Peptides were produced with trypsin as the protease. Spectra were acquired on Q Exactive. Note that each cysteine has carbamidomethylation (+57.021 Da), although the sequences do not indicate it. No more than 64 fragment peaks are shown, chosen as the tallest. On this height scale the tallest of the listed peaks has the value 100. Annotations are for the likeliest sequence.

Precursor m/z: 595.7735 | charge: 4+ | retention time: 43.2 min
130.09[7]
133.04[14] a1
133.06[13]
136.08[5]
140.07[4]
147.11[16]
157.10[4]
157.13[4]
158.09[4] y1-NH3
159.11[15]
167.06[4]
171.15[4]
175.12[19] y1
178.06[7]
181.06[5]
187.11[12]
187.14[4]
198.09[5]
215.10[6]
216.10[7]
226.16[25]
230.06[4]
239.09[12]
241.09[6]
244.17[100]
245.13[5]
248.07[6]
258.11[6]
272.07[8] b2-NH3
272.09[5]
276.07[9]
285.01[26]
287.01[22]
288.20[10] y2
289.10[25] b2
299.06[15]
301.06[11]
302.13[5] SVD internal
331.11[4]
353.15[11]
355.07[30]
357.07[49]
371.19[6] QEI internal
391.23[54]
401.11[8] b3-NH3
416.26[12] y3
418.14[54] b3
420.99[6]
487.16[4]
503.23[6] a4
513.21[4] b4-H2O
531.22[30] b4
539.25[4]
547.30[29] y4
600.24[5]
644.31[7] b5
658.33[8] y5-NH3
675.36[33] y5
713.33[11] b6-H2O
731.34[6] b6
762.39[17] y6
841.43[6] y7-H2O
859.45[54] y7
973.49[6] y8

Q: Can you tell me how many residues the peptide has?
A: The peptide is 20 residues long.

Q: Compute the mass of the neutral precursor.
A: 2379.065 Da, which is the difference m/z − 1.00728 multiplied by 4.

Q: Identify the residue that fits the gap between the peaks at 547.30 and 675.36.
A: For a gap of 128.06, the match is glutamine (Q), with residue mass 128.06.

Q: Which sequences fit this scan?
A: CQEILSVDCSTNNPSQMQLR (near certain, 99%)

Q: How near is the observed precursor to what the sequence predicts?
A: The calculated m/z equals 595.7727; accordingly, the error equals +1.3 ppm.

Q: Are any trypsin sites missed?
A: No missed sites.

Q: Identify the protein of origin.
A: Clusterin (CLU, Q29482), residues 305 to 324.